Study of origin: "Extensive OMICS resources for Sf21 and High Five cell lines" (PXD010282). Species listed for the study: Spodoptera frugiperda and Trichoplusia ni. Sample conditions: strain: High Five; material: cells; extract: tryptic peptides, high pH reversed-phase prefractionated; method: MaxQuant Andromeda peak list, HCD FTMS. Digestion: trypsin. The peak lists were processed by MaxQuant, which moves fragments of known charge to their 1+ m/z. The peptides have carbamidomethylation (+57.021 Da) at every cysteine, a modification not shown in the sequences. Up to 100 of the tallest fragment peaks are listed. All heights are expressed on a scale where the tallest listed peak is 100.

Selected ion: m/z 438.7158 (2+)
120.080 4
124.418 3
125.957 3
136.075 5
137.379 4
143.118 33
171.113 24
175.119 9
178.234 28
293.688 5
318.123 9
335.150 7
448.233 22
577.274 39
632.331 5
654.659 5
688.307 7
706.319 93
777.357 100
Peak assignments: {"y1": 175.119, "y2": 335.150, "y3": 448.233, "y4": 577.274, "y5": 706.319, "y6": 777.357, "b2": 171.113, "y2-NH3": 318.123, "y5-H2O": 688.307, "a2": 143.118}
Likeliest peptide: VAEELCR [99%]
PTMs: only the fixed ones
Elemental formula: C35H61N11O13S
Calculated monoisotopic mass: 875.4171 Da
Error: -0.1 ppm
Share of listed intensity explained: 85%
Backbone bonds with an ion: 6 of 6
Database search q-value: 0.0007
Measured neutral mass: 875.417 Da
Order not fixed by the main ion series: none